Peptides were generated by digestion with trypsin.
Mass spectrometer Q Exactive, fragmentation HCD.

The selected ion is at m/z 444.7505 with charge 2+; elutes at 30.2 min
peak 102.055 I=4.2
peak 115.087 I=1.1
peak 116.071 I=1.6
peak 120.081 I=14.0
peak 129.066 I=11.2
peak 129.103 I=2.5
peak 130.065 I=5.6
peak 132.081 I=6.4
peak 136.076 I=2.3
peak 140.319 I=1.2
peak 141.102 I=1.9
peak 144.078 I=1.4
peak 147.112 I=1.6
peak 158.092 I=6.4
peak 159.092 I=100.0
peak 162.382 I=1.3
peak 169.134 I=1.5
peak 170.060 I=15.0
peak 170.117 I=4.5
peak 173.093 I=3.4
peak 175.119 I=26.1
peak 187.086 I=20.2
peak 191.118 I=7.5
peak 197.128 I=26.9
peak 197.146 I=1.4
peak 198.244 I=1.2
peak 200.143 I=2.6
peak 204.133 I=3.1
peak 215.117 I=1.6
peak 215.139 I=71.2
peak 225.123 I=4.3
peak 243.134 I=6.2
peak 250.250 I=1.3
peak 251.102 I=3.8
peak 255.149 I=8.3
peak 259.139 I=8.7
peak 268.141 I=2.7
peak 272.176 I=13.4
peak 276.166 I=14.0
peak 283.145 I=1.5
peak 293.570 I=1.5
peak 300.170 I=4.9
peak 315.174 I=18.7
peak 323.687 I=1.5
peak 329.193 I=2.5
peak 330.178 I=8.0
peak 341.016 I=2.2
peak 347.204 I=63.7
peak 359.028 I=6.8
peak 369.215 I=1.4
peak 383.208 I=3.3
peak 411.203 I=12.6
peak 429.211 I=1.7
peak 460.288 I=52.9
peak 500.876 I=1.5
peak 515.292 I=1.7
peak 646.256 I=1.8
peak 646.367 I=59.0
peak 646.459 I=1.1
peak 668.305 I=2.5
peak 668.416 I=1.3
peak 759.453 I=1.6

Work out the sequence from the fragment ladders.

Since the precursor at m/z 444.7505 has charge 2+, its neutral mass is 887.486 Da.

y series, reading in from the C-terminus, initial value water plus a proton (19.018):
y1 175.119: +156.101 = R
y2 276.166: +101.047 = T
y3 347.204: +71.038 = A
y4 460.288: +113.084 = L/I
y5 646.367: +186.079 = W
y6 759.453: +113.086 = L/I
Gap between the last y ion and the whole peptide (MH+): 129.04 = E

b series, read from the N-terminus, starting from a proton (1.007):
b2 243.134: +242.127 = possibly E + L/I, or K + N (order not shown)
b3 429.211: +186.077 = W

Peptide matched to the spectrum: EIWLATR, computed mass 887.487 Da. Note that the steps do not separate L from I.

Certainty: 0.99
Assigned peaks: 102.055 a1; 158.092 y1-NH3; 159.092 immonium W; 173.093 int(AT); 175.119 y1; 215.139 a2; 225.123 b2-H2O; 243.134 b2; 259.139 y2-NH3; 272.176 int(IW-CO); 276.166 y2; 300.170 int(IW); 315.174 y5-NH3^2; 323.687 y5^2; 329.193 y3-H2O; 330.178 y3-NH3; 347.204 y3; 411.203 b3-H2O; 429.211 b3; 460.288 y4; 646.367 y5; 759.453 y6